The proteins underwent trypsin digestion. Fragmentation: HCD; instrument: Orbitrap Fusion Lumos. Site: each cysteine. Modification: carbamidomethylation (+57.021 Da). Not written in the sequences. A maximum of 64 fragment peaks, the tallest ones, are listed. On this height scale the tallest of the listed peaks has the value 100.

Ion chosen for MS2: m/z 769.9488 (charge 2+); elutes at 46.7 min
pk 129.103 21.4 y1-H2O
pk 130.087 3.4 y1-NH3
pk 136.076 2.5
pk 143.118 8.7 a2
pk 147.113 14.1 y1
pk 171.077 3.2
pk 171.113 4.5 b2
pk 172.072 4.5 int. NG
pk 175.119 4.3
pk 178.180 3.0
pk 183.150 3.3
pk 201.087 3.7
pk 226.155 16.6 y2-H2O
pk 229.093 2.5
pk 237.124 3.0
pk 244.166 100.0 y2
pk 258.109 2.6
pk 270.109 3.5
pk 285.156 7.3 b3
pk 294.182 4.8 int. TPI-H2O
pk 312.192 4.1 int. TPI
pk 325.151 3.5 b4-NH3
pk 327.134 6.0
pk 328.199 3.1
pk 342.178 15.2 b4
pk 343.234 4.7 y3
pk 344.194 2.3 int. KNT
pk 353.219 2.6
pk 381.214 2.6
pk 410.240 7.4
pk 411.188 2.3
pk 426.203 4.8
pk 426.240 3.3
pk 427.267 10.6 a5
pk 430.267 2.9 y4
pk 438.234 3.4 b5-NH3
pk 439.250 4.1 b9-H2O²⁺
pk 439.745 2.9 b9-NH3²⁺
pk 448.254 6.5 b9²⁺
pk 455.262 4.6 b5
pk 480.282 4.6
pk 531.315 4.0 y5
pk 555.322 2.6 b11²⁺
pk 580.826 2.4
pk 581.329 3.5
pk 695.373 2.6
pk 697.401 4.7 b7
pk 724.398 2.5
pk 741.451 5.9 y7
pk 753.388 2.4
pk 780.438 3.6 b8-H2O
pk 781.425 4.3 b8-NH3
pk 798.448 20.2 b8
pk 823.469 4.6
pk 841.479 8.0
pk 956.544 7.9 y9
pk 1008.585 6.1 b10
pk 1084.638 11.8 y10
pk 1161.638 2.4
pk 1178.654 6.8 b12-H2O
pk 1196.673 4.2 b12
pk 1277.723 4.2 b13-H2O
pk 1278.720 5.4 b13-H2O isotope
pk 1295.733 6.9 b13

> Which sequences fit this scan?
GLNGIKNTPITSVPK
Reliability: near certain